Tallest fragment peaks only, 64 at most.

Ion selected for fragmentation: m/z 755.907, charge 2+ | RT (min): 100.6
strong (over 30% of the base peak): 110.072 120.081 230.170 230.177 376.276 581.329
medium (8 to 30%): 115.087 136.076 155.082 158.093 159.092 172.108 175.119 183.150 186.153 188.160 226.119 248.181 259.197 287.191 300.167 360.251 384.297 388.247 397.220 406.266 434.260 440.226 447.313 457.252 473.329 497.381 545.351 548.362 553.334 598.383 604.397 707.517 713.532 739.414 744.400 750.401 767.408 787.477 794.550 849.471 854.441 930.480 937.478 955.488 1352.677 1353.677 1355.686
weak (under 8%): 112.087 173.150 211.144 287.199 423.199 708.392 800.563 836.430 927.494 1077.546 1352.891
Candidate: [TMT6plex]-GFFWSTVPGAGR - 99%
PTMs: a TMT 6/10/11-plex tag on the N-terminus | Chemical formula: C69[13C]4H104N17[15N]O17 | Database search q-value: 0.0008 | Protein match: Protein HID1 (HID1, Q8IV36) | Protein positions: 116-127 | Measured neutral mass: 1509.799 Da | Order not fixed by the main ion series: P8-G11
Ion assignments:
  112.09 immonium R-17
  120.08 immonium F
  158.09 y1-17
  159.09 immonium W
  175.12 y1
  226.12 internal PGA
  230.17 cleaved tag
  259.20 a1
  287.19 b1
  406.27 a2
  434.26 b2
  440.23 y5-17
  457.25 y5
  553.33 a3
  581.33 b3
  739.41 a4
  744.40 y8
  767.41 b4
  836.43 b5-18
  854.44 b5
  927.49 a6
  930.48 y9
  937.48 b6-18
  955.49 b6
  1077.55 y10

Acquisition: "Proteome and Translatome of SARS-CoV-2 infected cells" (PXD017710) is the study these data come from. Material from Homo sapiens was analysed. Recorded for this sample: run type: fraction series; material: cells; fraction: 8. Protease for the digest: trypsin. Spectra were acquired by HCD fragmentation; the instrument was Q Exactive HF.